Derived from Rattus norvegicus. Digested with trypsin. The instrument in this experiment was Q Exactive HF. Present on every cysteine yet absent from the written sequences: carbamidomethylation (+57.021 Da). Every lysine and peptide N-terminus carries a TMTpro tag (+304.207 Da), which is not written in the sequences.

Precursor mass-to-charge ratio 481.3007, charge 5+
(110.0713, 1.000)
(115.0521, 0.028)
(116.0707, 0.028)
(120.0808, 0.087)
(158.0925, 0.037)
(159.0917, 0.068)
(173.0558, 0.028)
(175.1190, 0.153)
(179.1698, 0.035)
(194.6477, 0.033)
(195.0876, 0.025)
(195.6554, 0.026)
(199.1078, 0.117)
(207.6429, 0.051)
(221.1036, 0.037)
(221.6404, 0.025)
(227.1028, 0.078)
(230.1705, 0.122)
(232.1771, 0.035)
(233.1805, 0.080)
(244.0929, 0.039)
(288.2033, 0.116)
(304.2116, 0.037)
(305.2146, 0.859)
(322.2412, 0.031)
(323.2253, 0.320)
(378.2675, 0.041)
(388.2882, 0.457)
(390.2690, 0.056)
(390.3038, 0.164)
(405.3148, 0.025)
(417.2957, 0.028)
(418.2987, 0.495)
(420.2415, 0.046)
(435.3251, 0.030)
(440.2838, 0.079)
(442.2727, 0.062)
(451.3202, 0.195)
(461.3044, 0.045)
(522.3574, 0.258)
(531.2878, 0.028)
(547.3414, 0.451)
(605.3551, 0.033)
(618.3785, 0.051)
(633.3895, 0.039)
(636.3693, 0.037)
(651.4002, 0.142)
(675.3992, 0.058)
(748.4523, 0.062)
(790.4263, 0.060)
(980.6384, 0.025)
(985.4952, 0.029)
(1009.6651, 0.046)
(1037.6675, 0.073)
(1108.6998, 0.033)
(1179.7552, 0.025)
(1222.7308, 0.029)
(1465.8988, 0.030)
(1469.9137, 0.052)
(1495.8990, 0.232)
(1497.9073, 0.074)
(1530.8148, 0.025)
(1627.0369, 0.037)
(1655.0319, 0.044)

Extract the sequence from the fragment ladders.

Precursor: m/z 481.3007; charge: 5+; neutral mass: 2401.467 Da.

y series, C-terminal end first, starting from the mass of water plus a proton (19.018):
y1 451.3202: +432.3024 = K(+304.21)
y2 522.3574: +71.0372 = A
y3 651.4002: +129.0428 = E
y4 748.4523: +97.0521 = P
The last y ion falls 1654.02 short of MH+, which corresponds to an unread stretch

b series, read from the N-terminus, starting from a proton (1.007):
b1 418.2987: +417.2914 = L/I with the terminal +304.21
b2 547.3414: +129.0427 = E
b3 618.3785: +71.0371 = A
b4 675.3992: +57.0207 = G
b5 790.4263: +115.0271 = D
b6 1222.7308: +432.3045 = K(+304.21)
b7 1655.0319: +432.3011 = K(+304.21)

The spectrum matches LEAGDKKPEAK, whose calculated mass is 2401.469 Da. Note that the steps do not separate L from I.

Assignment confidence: high
Assigned peaks: int AGD = 244.0929; tag ion = 305.2146; a1 = 390.3038; b1 = 418.2987; y1 = 451.3202; y2 = 522.3574; b2 = 547.3414; int GDK = 605.3551; b3 = 618.3785; y3-18 = 633.3895; y3 = 651.4002; b4 = 675.3992; y4 = 748.4523; b5 = 790.4263; int DKK = 980.6384; int GDKK = 1037.6675; b6 = 1222.7308; a7 = 1627.0369; b7 = 1655.0319